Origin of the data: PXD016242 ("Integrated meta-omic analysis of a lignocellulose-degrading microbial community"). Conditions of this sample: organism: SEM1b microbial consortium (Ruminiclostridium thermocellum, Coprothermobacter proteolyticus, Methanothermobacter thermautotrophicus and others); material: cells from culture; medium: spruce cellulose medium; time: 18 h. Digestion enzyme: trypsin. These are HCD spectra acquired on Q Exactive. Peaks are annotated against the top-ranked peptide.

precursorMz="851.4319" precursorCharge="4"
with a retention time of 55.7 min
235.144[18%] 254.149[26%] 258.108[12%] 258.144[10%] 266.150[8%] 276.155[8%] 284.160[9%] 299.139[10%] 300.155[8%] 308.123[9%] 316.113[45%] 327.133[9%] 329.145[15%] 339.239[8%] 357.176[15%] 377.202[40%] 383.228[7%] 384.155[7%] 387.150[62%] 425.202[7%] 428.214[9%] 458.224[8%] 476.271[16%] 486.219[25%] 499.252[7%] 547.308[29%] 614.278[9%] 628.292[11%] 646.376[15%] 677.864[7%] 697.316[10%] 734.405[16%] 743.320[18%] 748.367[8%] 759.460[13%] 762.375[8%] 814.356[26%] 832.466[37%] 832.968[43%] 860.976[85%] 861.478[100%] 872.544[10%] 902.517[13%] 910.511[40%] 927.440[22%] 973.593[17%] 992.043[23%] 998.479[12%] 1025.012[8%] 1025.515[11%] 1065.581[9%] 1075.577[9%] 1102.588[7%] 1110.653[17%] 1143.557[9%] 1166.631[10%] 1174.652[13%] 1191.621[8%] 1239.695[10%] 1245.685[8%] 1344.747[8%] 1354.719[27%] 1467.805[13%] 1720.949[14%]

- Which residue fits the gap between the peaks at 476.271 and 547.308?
  Here the gap is 71.037, a match for alanine (A) with its residue mass of 71.037.

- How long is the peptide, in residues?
  A total of 32 residues.

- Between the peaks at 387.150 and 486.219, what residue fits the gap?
  For a gap of 99.069, the match is valine (V), with residue mass 99.068.

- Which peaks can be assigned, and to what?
  - y16²⁺ 13C, 861.478
- y16²⁺, 860.976
- b4, 387.150
- b3, 316.113
- y15²⁺ 13C, 832.968
- y3, 377.202
- y17²⁺, 910.511
- y15²⁺, 832.466
- y5, 547.308
- y12, 1354.719
- int. VGP, 254.149
- b8, 814.356
- b5, 486.219
- y18²⁺, 992.043
- b9, 927.440
- b7, 743.320
- y9, 973.593
- y10, 1110.653
- y4, 476.271
- y13²⁺, 734.405
- int. QEA, 329.145
- y6, 646.376
- int. VQE, 357.176
- y16, 1720.949
- y7, 759.460
- y13, 1467.805
- int. QE, 258.108
- b10, 998.479
- y8, 872.544
- int. YY-CO, 299.139
- y2-H2O, 258.144
- y11, 1239.695
- int. EAVQ, 428.214
- int. SGY, 308.123
- b6, 614.278
- int. YY, 327.133
- a5, 458.224
- int. EAV, 300.155
- y2, 276.155
- int. GYY, 384.155
- y12²⁺, 677.864

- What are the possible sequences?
  DAEAVQEALADSGYYVGPVIDEHTLLVAVTEK - firm

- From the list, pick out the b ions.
  b3, b4, b5, b6, b7, b8, b9 and b10.